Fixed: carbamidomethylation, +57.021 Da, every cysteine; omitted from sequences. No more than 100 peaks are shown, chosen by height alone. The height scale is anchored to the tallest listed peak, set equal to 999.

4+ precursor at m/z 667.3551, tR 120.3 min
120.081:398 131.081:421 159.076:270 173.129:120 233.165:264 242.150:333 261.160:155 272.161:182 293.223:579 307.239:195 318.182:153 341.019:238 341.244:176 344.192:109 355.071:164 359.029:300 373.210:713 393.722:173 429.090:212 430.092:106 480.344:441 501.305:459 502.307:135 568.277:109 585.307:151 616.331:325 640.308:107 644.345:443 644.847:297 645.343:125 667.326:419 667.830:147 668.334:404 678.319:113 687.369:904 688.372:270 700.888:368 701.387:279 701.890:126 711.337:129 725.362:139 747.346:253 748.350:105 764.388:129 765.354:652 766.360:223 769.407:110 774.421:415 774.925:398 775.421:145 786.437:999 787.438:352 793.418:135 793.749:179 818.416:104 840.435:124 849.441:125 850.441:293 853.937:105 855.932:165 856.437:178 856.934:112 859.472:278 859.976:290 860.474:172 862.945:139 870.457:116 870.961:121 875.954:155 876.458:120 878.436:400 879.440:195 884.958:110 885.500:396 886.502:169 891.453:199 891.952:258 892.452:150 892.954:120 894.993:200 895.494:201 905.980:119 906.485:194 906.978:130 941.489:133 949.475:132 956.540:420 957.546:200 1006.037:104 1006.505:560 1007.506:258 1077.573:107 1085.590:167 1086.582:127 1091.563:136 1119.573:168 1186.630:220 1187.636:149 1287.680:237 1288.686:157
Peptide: unassigned

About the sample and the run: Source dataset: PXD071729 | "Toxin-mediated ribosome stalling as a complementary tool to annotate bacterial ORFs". Taxonomy: Mycobacterium tuberculosis H37Rv. Protease used: trypsin. Instrument = Orbitrap Eclipse.